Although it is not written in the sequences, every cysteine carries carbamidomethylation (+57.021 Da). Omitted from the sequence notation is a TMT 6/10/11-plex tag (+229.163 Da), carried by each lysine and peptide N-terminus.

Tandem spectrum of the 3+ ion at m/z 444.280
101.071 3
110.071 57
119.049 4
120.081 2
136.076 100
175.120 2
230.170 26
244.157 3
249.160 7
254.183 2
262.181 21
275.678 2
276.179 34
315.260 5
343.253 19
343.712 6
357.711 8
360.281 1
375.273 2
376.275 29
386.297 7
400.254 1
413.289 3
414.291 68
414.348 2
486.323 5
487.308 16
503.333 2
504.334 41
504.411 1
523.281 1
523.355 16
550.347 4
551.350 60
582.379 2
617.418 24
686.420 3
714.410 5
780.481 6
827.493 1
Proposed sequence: LAHYLQK (99%)
PTMs: only the fixed ones
Chemical formula: C57[13C]8H105N13[15N]2O14
Calculated monoisotopic mass: 1329.8175 Da
Intensity explained: 89%
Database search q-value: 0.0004
Source protein: CTP synthase (CTPS1, A0A8V0YQ26)
Residues: 607-613
Organism: Gallus gallus
Peak identities: 136.076 [Y immonium], 414.291 [b2], 551.350 [b3], 110.071 [H immonium], 504.334 [y2], 276.179 [b3++], 376.275 [y1], 230.170 [tag ion], 617.418 [y3], 343.253 [b1], 523.355 [a3], 487.308 [y2-NH3], 357.711 [b4++], 386.297 [a2], 780.481 [y4], 714.410 [b4], 315.260 [a1], 486.323 [y2-H2O], 244.157 [y2-NH3++], 686.420 [a4], 101.071 [Q immonium], 827.493 [b5]

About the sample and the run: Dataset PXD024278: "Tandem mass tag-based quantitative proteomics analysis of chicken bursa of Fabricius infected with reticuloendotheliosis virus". The biological material was derived from Gallus gallus. The study examines how reticuloendotheliosis virus infection changes the proteome of the chicken bursa of Fabricius over time. Uninfected control chickens were compared with chickens 7, 14, 21 and 28 days after intraperitoneal infection, three chickens per group, using TMT labelling with all groups pooled in each multiplexed set. Sample conditions: strain: specific-pathogen-free chicken; material: bursa of Fabricius; fraction: 5. Proteins were digested with trypsin. Spectra were acquired by HCD fragmentation; the instrument was Q Exactive Plus.